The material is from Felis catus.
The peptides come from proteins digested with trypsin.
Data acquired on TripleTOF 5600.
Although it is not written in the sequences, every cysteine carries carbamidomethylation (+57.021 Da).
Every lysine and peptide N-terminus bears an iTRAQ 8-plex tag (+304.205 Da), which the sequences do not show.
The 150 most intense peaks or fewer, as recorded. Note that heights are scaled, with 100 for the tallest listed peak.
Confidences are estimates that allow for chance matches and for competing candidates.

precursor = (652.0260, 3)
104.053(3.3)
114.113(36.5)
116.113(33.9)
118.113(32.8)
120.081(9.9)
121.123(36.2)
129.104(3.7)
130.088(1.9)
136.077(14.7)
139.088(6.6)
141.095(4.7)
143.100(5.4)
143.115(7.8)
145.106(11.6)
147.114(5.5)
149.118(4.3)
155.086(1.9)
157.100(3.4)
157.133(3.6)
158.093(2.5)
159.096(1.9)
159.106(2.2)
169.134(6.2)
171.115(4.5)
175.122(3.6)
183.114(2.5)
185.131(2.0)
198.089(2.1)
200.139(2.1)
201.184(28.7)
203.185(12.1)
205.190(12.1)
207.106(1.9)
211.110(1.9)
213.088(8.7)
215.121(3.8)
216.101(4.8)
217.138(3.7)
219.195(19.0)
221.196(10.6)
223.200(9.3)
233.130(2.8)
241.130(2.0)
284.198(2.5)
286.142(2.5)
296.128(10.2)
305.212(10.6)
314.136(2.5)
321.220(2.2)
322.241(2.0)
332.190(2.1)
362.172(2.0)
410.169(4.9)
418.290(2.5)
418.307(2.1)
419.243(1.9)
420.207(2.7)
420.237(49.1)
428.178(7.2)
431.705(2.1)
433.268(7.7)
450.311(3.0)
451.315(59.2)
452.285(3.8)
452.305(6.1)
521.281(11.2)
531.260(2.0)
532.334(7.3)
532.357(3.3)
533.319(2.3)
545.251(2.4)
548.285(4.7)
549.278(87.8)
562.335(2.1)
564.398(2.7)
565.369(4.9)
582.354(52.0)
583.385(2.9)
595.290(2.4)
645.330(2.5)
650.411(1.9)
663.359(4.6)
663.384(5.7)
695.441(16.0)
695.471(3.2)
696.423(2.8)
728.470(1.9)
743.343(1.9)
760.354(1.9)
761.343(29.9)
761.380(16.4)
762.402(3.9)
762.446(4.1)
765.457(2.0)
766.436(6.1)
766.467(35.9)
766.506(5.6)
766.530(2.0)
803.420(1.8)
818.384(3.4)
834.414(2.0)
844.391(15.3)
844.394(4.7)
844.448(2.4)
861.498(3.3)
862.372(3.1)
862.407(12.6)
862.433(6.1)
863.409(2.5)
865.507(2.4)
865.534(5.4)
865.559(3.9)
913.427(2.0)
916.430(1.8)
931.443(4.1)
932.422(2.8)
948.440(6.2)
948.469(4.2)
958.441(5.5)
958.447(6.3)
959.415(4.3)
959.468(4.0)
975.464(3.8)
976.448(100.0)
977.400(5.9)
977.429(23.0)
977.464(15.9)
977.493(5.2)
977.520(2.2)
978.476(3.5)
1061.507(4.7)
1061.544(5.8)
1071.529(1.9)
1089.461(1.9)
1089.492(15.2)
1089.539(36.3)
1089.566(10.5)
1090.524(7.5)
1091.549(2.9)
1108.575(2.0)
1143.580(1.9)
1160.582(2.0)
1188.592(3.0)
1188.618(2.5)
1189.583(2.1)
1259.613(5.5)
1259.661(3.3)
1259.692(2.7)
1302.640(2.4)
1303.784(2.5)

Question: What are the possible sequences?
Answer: DEPDTNLVALMK
Confidence in the match: 99%

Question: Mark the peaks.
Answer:
104.053 → M immonium
114.113 → reporter
116.113 → reporter
118.113 → reporter
213.088 → int(PD)
305.212 → intact tag
420.237 → b(1)
428.178 → int(PDTN)
433.268 → y(5) 2+
451.315 → y(1)
521.281 → a(2)
531.260 → b(2)-H2O
549.278 → b(2)
582.354 → y(2)
695.441 → y(3)
743.343 → b(4)-H2O
761.343 → b(4)
766.467 → y(4)
834.414 → a(5)
844.394 → b(5)-H2O
862.407 → b(5)
863.409 → b(5) M+1
865.559 → y(5)
958.441 → b(6)-H2O
959.415 → b(6)-NH3
976.448 → b(6)
1071.529 → b(7)-H2O
1089.539 → b(7)
1188.592 → b(8)
1259.613 → b(9)

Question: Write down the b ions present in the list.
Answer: b1, b2, b4, b5, b6, b7, b8 and b9.